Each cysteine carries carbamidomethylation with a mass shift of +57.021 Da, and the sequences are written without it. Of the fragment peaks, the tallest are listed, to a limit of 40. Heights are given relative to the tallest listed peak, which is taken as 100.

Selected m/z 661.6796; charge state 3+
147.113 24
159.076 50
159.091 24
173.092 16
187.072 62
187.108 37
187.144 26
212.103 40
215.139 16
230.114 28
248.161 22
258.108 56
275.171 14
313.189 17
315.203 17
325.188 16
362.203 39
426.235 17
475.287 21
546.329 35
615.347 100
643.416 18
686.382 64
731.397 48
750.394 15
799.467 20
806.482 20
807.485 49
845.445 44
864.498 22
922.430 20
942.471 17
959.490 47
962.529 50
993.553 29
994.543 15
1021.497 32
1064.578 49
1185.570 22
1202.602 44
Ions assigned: 147.113 y1 +K; 275.171 y2 +Q; 615.347 y6; 686.382 y7 +A; 799.467 y8 +I; 962.529 y9 +Y; 922.430 b9; 1021.497 b10 +V; 187.108 a2; 325.188 int. PNL
Leading candidate: DVDGPNPNLVYIAPSGVQK (fairly high)
Modified residues: none; Mass error: +3.1 ppm; Protein match: Methylthioribulose-1-phosphate dehydratase (MDE1, Q5AG73); Observed mass: 1982.017 Da

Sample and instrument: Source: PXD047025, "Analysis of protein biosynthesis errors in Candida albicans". Sample organism: Candida albicans. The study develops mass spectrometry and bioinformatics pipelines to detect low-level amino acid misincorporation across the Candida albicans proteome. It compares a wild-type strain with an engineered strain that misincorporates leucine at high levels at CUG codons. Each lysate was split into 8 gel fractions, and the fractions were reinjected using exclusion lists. Recorded for this sample: strain: T0; genotype: wild type; material: cells; medium: YPD; time: exponential phase (OD 1.0-1.5). Cleaved with trypsin. Tandem mass spectra were obtained on Q Exactive.